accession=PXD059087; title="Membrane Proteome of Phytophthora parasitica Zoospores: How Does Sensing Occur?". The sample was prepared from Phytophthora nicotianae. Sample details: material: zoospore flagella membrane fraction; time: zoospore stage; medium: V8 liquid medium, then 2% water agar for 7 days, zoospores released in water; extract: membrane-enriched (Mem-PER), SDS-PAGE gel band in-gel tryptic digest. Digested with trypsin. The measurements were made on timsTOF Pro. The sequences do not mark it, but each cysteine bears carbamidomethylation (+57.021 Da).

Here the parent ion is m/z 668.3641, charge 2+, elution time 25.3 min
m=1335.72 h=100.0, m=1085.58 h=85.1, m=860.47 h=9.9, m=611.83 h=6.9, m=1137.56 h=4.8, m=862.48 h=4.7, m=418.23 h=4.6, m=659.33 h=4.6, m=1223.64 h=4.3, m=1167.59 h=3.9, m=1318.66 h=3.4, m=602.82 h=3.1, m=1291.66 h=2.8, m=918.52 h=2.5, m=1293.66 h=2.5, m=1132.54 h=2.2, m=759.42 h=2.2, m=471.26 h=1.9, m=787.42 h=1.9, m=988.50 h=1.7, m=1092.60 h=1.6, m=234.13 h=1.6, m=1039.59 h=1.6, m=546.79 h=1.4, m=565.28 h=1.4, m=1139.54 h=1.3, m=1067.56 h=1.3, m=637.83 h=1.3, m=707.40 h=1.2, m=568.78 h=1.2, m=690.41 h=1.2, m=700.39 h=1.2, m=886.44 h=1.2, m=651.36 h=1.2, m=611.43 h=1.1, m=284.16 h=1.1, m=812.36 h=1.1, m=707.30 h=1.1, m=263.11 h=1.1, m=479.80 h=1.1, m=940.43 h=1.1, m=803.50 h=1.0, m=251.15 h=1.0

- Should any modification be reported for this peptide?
  No, nothing to report.

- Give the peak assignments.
  251.15 (b(2)); 418.23 (y(3)); 602.82 (y(10)-H2O^2); 611.83 (y(10)^2); 759.42 (y(6)); 860.47 (y(7)); 918.52 (b(8)); 1085.58 (y(9))

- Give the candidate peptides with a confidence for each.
  IHPQTIIDGWR, 99%